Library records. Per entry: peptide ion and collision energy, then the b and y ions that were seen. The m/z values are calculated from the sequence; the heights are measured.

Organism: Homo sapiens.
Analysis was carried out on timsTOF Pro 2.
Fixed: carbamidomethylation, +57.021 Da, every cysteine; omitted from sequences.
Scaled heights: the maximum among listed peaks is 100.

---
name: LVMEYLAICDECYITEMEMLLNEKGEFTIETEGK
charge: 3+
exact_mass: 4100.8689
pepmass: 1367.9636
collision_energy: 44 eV
mz_array: [636.306, 749.390, 820.427, 933.511, 1447.661, 1481.712, 1585.190, 1677.250]
intensity_array: [64, 66, 59, 29, 50, 100, 50, 66]
assignment: ["b5", "b6", "b7", "b8", "y24^2+", "y13", "y26^2+", "y28^2+"]

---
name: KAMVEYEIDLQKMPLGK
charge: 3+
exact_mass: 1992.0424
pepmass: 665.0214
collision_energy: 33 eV
mz_array: [204.134, 331.180, 401.236, 414.271, 430.248, 457.778, 545.312, 559.291, 571.834, 596.800, 636.355, 660.829, 673.407, 717.887, 722.354, 782.408, 790.397, 801.465, 831.942, 851.397, 895.465, 897.462, 914.549, 923.976, 932.981, 964.481, 1029.576, 1079.508, 1142.660, 1192.592, 1271.703, 1320.650, 1563.809, 1579.786]
intensity_array: [100, 29, 19, 46, 78, 83, 69, 76, 64, 69, 46, 94, 70, 88, 38, 62, 98, 49, 39, 61, 21, 47, 35, 57, 99, 75, 62, 23, 51, 41, 23, 38, 31, 26]
assignment: ["y2", "b3", "y7^2+", "y4", "b4", "y8^2+", "y5", "b5", "y10^2+", "b10^2+", "y11^2+", "b11^2+", "y6", "y12^2+", "b6", "y13^2+", "b13^2+", "y7", "y14^2+", "b7", "b15^2+", "y15^2+", "y8", "b16^2+", "y16^2+", "b8", "y9", "b9", "y10", "b10", "y11", "b11", "y13", "b13"]

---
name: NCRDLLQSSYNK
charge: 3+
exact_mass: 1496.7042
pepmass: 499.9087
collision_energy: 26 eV
mz_array: [261.156, 273.608, 420.217, 424.219, 431.182, 511.251, 546.209, 598.283, 612.323, 659.293, 692.338, 726.342, 772.377, 839.426, 1237.563]
intensity_array: [39, 43, 69, 19, 33, 28, 51, 92, 41, 57, 36, 88, 100, 21, 27]
assignment: ["y2", "b4^2+", "y7^2+", "y3", "b3", "y4", "b4", "y5", "y10^2+", "b5", "y11^2+", "y6", "b6", "y7", "b10"]

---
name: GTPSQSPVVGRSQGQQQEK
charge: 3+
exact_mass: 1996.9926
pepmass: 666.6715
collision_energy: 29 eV
mz_array: [471.220, 558.252, 573.286, 622.821, 641.331, 672.355, 717.353, 720.881, 764.397, 828.427, 853.441, 871.943, 920.469, 926.451, 1343.703]
intensity_array: [25, 14, 53, 21, 33, 46, 30, 46, 20, 32, 20, 3, 100, 31, 24]
assignment: ["b5", "b6", "y10^2+", "y11^2+", "b13^2+", "y12^2+", "y6", "y13^2+", "y14^2+", "y15^2+", "b9", "y16^2+", "y17^2+", "b18^2+", "y12"]

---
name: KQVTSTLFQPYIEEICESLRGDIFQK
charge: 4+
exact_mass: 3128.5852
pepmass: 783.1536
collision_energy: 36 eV
mz_array: [275.171, 422.240, 453.258, 532.298, 645.357, 676.835, 707.372, 733.377, 758.441, 768.409, 797.898, 862.420, 905.509, 918.962, 1000.493, 1033.568, 1049.020, 1130.620, 1352.663, 1594.789]
intensity_array: [58, 21, 64, 53, 55, 54, 57, 21, 42, 72, 57, 62, 42, 67, 42, 69, 100, 33, 40, 45]
assignment: ["y2", "y3", "b8^2+", "y9^2+", "b6", "y11^2+", "y6", "y12^2+", "b7", "b13^2+", "y13^2+", "y14^2+", "b8", "y15^2+", "y16^2+", "b9", "y17^2+", "b10", "y11", "y13"]

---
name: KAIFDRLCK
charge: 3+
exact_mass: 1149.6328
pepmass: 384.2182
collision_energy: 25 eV
mz_array: [307.143, 419.716, 476.258, 511.776, 575.319, 576.329, 691.356, 731.420, 838.424, 951.508]
intensity_array: [47, 100, 63, 77, 32, 54, 61, 59, 71, 52]
assignment: ["y2", "y6^2+", "y7^2+", "y8^2+", "b5", "y4", "y5", "b6", "y6", "y7"]

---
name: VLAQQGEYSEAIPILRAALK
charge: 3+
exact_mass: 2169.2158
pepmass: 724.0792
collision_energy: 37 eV
mz_array: [213.160, 260.197, 412.255, 441.300, 533.361, 540.314, 558.372, 597.882, 641.398, 671.456, 722.930, 726.378, 784.540, 787.451, 815.962, 879.991, 881.593, 944.020, 976.473, 979.539, 994.677, 1036.081, 1065.714, 1105.516, 1176.553, 1194.757, 1281.789, 1289.637, 1630.916]
intensity_array: [38, 32, 38, 32, 32, 28, 29, 35, 44, 13, 43, 33, 28, 51, 29, 54, 52, 40, 10, 100, 23, 24, 22, 14, 32, 20, 18, 14, 4]
assignment: ["b2", "y2", "b4", "y8^2+", "y10^2+", "b5", "y5", "y11^2+", "y12^2+", "y6", "y13^2+", "b7", "y7", "y14^2+", "y15^2+", "y16^2+", "y8", "y17^2+", "b9", "y18^2+", "y9", "y19^2+", "y10", "b10", "b11", "y11", "y12", "b12", "y15"]

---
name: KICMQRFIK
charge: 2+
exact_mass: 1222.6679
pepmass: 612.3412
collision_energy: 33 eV
mz_array: [402.217, 563.366, 691.425, 822.465, 964.486, 982.496, 1077.570, 1095.580]
intensity_array: [19, 30, 94, 80, 100, 82, 52, 80]
assignment: ["b3", "y4", "y5", "y6", "b7", "y7", "b8", "y8"]

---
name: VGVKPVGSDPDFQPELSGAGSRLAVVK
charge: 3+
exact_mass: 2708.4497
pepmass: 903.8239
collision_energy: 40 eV
mz_array: [256.166, 384.261, 522.812, 579.354, 580.382, 637.403, 663.838, 692.401, 829.525, 829.965, 839.462, 887.478, 900.562, 905.455, 936.005, 936.515, 957.584, 1037.034, 1044.616, 1051.542, 1065.545, 1147.592, 1157.700, 1163.605, 1232.645, 1326.669]
intensity_array: [66, 39, 42, 97, 39, 44, 100, 75, 36, 63, 62, 80, 76, 68, 71, 97, 42, 68, 45, 11, 41, 48, 99, 56, 69, 47]
assignment: ["b3", "b4", "y11^2+", "y12^2+", "b6", "b7", "b13^2+", "y14^2+", "y8", "y16^2+", "b9", "y17^2+", "y9", "b18^2+", "y18^2+", "b10", "y10", "y20^2+", "y11", "b11", "y21^2+", "b23^2+", "y12", "y23^2+", "b25^2+", "b13"]

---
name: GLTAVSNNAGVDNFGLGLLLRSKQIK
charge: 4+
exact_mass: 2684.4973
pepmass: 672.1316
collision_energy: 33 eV
mz_array: [343.198, 436.787, 578.382, 663.435, 736.969, 757.384, 793.991, 828.421, 851.504, 885.442, 901.038, 929.549, 965.068, 985.652, 1122.627, 1172.161, 1213.581]
intensity_array: [73, 84, 76, 72, 93, 28, 61, 31, 77, 56, 79, 100, 51, 29, 87, 46, 45]
assignment: ["b4", "y7^2+", "y10^2+", "y12^2+", "y13^2+", "b8", "y14^2+", "b9", "y15^2+", "b10", "y16^2+", "y17^2+", "y18^2+", "y8", "y21^2+", "y22^2+", "b13"]